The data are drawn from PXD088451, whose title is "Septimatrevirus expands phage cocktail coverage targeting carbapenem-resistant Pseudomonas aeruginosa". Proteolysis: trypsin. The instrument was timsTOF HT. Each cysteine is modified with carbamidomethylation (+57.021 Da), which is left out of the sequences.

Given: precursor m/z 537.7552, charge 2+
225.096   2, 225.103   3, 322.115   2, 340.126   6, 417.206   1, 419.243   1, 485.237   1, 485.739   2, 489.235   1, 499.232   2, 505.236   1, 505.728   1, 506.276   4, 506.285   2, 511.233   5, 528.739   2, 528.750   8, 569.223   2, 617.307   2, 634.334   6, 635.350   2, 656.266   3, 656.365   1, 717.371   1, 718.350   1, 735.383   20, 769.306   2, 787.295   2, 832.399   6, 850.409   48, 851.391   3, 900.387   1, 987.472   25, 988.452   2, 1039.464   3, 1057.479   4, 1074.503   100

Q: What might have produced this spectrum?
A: SHDTQSMIR
Chance of being right: 0.99

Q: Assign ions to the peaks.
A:
- b2+, 225.096
- b3-H2O+, 322.115
- b3+, 340.126
- y3+, 419.243
- y8-H2O++, 485.237
- y4+, 506.276
- prec-H2O++, 528.750
- y5-NH3+, 617.307
- y5+, 634.334
- b6+, 656.266
- y6-H2O+, 717.371
- y6-NH3+, 718.350
- y6+, 735.383
- b7+, 787.295
- y7-H2O+, 832.399
- y7+, 850.409
- b8+, 900.387
- y8+, 987.472
- prec+, 1074.503

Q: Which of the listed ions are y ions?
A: y3, y4, y5, y6, y7 and y8.

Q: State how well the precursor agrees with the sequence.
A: The error is +3.2 ppm relative to the theoretical m/z of 537.7535.

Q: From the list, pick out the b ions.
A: b2, b3, b6, b7 and b8.